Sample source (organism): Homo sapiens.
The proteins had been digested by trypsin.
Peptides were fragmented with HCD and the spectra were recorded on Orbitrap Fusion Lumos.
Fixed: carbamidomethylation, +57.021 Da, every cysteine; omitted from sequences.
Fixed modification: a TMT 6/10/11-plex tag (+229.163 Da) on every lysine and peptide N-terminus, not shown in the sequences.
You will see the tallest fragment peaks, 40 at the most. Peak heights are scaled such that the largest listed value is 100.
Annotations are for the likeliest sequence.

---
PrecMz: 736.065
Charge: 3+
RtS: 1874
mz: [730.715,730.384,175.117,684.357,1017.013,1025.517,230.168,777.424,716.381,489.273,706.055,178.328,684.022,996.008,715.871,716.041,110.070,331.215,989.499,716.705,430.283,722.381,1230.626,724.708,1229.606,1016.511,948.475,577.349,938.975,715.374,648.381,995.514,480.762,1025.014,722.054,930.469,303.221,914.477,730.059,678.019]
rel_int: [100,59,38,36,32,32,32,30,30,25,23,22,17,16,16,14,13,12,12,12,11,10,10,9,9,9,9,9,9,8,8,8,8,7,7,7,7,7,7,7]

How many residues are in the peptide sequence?
Residues: 14.

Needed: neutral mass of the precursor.
In daltons, 2205.173, from (m/z − 1.00728) × 3.

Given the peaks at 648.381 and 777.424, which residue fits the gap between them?
The separation is 129.043, consistent with glutamate (E) at residue mass 129.043.

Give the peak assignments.
730.72  precursor-NH3+++ iso1
730.38  precursor-NH3+++
175.12  y1
230.17  cleaved tag
777.42  b5
489.27  y5++
110.07  H immonium
331.22  b1
430.28  b2
1229.61  b9
577.35  b3
715.37  y9++
648.38  b4
480.76  y5-NH3++
303.22  a1
914.48  b6
730.06  precursor-H2O+++

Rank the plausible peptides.
TVFAEHISDECKRR
Posterior probability: 0.99

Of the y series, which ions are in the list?
y1, y5 and y9.

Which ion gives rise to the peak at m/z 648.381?
The identity of the m/z 648.381 peak is b4: the first 4 residues (TVFA), charge 1+.

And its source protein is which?
Large ribosomal subunit protein uL3 (RPL3, P39023), residues 104 to 117.

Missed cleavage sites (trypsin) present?
Total missed: 2 (after K12 and R13).